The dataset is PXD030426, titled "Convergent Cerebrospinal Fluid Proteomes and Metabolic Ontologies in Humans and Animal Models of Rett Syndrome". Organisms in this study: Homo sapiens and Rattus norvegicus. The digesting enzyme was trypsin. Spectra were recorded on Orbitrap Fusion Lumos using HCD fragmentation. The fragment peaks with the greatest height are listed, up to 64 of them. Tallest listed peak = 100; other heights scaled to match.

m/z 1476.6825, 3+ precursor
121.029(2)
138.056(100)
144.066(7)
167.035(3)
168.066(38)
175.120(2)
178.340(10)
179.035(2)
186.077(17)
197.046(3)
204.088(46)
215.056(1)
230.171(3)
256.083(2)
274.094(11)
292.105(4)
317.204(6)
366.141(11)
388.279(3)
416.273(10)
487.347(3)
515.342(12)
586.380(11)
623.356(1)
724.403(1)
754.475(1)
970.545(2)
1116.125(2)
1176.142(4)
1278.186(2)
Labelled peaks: -
Peptide: no reliable match